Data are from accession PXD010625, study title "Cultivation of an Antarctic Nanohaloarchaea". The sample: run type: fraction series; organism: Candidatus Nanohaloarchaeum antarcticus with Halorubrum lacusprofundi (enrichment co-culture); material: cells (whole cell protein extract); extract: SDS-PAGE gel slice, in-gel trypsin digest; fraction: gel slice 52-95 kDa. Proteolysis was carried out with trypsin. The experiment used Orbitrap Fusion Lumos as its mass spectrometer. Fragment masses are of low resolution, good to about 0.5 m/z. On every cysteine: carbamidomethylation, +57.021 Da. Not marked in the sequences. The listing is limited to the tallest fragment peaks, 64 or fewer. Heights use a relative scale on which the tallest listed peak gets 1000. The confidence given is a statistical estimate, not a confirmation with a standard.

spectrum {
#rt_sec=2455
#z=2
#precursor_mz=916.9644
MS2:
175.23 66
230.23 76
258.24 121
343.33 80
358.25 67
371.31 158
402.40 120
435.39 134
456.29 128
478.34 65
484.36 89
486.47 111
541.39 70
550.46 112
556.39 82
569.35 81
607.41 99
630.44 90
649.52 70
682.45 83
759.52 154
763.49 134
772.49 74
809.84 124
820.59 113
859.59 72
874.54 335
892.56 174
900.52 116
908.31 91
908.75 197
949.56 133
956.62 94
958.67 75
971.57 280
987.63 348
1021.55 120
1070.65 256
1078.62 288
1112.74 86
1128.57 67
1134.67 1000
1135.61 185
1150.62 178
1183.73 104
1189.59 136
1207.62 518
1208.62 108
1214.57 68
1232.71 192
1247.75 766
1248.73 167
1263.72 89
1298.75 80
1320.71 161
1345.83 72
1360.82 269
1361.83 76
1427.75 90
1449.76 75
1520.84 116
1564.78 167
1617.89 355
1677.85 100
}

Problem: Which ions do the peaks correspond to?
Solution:
- y1, 175.23
- y4, 402.40
- y6, 630.44
- y7, 759.52
- y8, 874.54
- y9, 987.63
- y10, 1134.67
- y11, 1247.75
- y12, 1360.82
- y13, 1520.84
- y14, 1617.89
- y14^2, 809.84
- b4-NH3, 456.29
- b5-NH3, 569.35
- b6-NH3, 682.45
- b11-H2O, 1298.75
- precursor-H2O^2, 908.31
- y10 M+1, 1135.61
- y11 M+1, 1248.73
- y12 M+1, 1361.83

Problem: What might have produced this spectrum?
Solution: QSPCIIFIDEIDAVGR
How sure: near certain, 99%

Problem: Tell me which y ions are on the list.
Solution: y1, y4, y6, y7, y8, y9, y10, y11, y12, y13 and y14.

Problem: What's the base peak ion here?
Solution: You are looking at y10 at m/z 1134.67, which corresponds to the last 10 residues (FIDEIDAVGR), charge 1+.